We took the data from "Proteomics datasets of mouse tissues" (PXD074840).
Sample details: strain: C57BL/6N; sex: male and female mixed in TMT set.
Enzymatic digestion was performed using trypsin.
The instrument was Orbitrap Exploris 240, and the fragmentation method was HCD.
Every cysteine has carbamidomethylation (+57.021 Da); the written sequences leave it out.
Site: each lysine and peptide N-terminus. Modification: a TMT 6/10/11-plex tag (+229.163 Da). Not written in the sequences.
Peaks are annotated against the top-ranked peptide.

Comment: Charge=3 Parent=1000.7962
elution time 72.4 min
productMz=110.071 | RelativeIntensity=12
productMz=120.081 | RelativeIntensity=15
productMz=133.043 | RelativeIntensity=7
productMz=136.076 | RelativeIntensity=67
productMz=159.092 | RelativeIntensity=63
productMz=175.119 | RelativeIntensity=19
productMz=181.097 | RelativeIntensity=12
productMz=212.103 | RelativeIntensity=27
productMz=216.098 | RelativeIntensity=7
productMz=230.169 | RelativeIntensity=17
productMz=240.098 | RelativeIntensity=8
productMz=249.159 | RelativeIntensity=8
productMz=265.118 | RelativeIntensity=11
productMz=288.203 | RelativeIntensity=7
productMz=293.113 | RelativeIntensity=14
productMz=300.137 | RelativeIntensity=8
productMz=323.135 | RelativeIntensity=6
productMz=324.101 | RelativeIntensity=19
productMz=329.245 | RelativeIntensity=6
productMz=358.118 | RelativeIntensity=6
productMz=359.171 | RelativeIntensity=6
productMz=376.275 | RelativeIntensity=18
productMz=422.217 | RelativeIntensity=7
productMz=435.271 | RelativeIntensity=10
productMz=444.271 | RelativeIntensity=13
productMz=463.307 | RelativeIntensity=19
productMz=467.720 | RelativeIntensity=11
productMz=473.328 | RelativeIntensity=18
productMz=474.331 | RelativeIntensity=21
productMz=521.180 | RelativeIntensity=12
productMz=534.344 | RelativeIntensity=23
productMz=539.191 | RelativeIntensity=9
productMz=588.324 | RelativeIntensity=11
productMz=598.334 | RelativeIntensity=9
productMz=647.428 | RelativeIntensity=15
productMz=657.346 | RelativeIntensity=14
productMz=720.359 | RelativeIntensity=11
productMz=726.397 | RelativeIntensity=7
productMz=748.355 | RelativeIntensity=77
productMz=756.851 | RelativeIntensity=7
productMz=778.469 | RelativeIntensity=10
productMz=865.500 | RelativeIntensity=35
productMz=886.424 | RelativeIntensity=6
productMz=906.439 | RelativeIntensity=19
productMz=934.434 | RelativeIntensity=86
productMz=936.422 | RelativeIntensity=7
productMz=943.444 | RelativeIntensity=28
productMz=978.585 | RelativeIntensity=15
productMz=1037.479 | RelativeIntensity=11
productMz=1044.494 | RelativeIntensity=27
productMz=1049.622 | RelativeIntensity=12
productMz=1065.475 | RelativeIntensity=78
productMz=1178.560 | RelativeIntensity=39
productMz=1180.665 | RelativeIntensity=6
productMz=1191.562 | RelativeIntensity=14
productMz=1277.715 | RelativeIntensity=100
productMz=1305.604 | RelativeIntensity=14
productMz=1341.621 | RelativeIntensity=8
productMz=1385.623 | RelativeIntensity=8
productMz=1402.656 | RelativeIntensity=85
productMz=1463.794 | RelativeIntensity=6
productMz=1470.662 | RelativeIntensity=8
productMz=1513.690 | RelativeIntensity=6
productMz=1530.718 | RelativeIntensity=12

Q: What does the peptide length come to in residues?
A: 22 residues in total.

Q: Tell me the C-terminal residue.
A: R, arginine.

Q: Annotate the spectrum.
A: 175.119: y(1) +R; 288.203: y(2) +L; 435.271: y(3) +F; 598.334: y(4) +Y; 726.397: y(5) +Q; 886.424: y(6) +C; 943.444: y(7) +G; 1044.494: y(8) +T; 1191.562: y(9) +F; 1305.604: y(10) +N; 1402.656: y(11) +P; 1530.718: y(12) +Q; 444.271: b(2) +VD; 588.324: b(4) +SG; 748.355: b(5) +C; 934.434: b(6) +W; 1065.475: b(7) +M; 1178.560: b(8) +L; 1341.621: b(9) +Y; 1470.662: b(10) +E; 1385.623: y(11)-NH3; 1513.690: y(12)-NH3; 756.851: y(12)-H2O²⁺; 720.359: a(5); 906.439: a(6); 1037.479: a(7); 212.103: int PN; 265.118: int YE-CO; 293.113: int YE; 359.171: int PNF; 120.081: F immonium; 133.043: C(cam) immonium; 136.076: Y immonium; 159.092: W immonium; 230.169: tag ion

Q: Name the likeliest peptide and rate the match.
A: VDSGCWMLYEQPNFTGCQYFLR (prob. 0.99)

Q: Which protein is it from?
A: Gamma-crystallin D (Crygd, P04342), residues 38 to 59.